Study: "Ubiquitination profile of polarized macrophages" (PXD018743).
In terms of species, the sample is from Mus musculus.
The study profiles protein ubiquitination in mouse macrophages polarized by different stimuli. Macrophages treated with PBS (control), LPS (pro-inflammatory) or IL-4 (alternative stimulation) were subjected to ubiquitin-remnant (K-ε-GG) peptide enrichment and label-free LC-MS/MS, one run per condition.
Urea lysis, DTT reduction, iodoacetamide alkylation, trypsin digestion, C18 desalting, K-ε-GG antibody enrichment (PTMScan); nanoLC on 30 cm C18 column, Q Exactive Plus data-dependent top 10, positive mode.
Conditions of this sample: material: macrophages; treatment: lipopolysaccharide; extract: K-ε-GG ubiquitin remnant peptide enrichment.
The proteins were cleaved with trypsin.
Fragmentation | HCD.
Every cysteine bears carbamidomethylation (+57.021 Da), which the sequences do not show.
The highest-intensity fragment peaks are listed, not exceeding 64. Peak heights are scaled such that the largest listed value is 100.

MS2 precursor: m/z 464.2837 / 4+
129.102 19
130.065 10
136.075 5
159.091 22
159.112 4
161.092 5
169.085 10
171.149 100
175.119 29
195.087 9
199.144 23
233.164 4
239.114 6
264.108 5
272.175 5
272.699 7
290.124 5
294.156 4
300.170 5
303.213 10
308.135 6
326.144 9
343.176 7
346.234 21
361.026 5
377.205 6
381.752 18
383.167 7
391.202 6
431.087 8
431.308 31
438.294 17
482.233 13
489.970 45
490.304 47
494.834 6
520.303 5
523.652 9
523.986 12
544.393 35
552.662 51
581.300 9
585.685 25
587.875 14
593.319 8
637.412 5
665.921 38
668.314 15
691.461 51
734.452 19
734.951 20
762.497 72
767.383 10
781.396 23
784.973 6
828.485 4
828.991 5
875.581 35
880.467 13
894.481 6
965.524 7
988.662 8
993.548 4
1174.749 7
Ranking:
1) VVSTHGVWLLAFLKKR: 99%
Cleavages seen: 15 of 15 | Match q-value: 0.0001 | From protein: Triggering receptor expressed on myeloid cells 2 (Trem2, Q99NH8) | Taxon: Mus musculus | Neutral mass: 1853.106 Da | Order not fixed by the main ion series: none
Matched peaks:
- y1 +R, 175.119
- y2 +K, 303.213
- y3 +K, 431.308
- y4 +L, 544.393
- y4²⁺, 272.699
- y5 +F, 691.461
- y5²⁺, 346.234
- y6 +A, 762.497
- y6²⁺, 381.752
- y7 +L, 875.581
- y7²⁺, 438.294
- y8 +L, 988.662
- y8²⁺, 494.834
- y9 +W, 1174.749
- y9²⁺, 587.875
- y10²⁺ +V, 637.412
- y11²⁺ +G, 665.921
- y12²⁺ +H, 734.452
- y12³⁺, 489.970
- y13²⁺ +T, 784.973
- y13³⁺, 523.652
- y14²⁺ +S, 828.485
- y14³⁺, 552.662
- y15³⁺ +V, 585.685
- b2 +VV, 199.144
- b6, 581.300
- a2, 171.149
- internal HG, 195.087
- internal TH, 239.114
- internal WL-CO, 272.175
- internal HGV, 294.156
- internal WL, 300.170
- internal STH-H2O, 308.135
- internal STH, 326.144
- internal GVW, 343.176
- internal STHG, 383.167
- immonium W, 159.091
- y12³⁺ iso1, 490.304
- y13³⁺ iso1, 523.986
- y12²⁺ iso1, 734.951
- y14²⁺ iso1, 828.991